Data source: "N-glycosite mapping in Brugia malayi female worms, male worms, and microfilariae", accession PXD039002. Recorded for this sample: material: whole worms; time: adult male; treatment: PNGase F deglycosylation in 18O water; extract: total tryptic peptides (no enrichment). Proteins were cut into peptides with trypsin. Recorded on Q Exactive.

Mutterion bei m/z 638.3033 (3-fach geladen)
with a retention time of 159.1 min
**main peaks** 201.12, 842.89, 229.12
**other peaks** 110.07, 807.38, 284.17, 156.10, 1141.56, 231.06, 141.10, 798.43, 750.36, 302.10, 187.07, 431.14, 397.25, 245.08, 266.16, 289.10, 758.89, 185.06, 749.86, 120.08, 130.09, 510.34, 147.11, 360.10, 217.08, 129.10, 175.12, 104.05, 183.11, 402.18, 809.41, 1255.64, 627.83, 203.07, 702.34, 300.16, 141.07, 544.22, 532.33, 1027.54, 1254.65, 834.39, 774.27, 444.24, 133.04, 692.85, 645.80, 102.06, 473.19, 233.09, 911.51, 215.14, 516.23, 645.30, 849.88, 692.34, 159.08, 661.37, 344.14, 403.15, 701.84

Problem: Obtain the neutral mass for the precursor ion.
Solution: The m/z less the proton mass (1.00728), all multiplied by 3, is 1911.888 Da.

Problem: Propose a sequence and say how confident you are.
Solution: DIADDELDDIC(cam)QILHK
Confidence: confident
Could also be: nothing close

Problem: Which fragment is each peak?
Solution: 102.06 imm. E; 110.07 imm. H; 129.10 y_1-H2O; 130.09 y_1-NH3; 133.04 imm. C(cam); 147.11 y_1; 159.08 internal-AD-CO; 187.07 internal-AD; 201.12 a_2; 203.07 internal-DD-CO; 217.08 internal-DE-CO; 229.12 b_2; 231.06 internal-DD; 245.08 internal-DE; 266.16 y_2-H2O; 284.17 y_2; 289.10 internal-C(cam)Q; 300.16 b_3; 302.10 internal-ADD; 344.14 internal-LDD; 360.10 internal-DDE; 397.25 y_3; 402.18 internal-IC(cam)Q; 431.14 internal-ADDE; 473.19 internal-DDEL; 510.34 y_4; 627.83 y_10++; 692.34 y_11++; 692.85 y_11++ 13C; 749.86 y_12++; 750.36 y_12++ 13C; 798.43 y_6; 807.38 y_13++; 842.89 y_14++; 911.51 y_7; 1141.56 y_9; 1254.65 y_10; 1255.64 y_10 13C